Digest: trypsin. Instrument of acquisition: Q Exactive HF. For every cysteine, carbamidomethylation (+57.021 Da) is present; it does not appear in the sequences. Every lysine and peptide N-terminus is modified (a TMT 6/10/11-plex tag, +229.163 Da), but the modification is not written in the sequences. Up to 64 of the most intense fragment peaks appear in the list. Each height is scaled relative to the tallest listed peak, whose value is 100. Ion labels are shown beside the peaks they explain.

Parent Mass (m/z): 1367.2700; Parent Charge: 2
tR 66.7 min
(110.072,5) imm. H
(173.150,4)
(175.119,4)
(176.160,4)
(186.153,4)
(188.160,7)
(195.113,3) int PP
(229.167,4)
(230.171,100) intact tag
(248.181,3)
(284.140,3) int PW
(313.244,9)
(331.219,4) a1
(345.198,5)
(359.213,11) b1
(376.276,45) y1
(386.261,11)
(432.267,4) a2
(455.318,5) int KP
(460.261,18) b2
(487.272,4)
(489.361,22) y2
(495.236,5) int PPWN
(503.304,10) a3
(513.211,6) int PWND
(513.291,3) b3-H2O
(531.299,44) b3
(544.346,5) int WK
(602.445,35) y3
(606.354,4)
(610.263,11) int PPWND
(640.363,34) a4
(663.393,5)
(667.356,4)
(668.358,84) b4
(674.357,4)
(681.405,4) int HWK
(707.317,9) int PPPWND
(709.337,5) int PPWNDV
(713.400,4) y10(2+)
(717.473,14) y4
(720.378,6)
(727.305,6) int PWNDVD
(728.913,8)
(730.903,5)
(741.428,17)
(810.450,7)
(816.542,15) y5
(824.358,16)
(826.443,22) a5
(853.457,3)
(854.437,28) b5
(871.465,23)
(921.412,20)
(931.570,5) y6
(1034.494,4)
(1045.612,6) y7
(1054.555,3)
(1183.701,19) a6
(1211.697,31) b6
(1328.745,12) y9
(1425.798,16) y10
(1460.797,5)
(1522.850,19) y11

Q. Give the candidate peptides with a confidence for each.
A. ETAHWKPPPWNDVDILK
Assignment confidence: very high, 99%

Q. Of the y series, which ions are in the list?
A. y1, y2, y3, y4, y5, y6, y7, y9, y10 and y11.

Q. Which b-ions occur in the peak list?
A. b1, b2, b3, b4, b5 and b6.

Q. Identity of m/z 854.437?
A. Identity of m/z 854.437: b5 - the first 5 residues (ETAHW), charge 1+.

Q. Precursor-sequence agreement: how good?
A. The m/z should be 1367.2702 in theory, so the error is -0.1 ppm.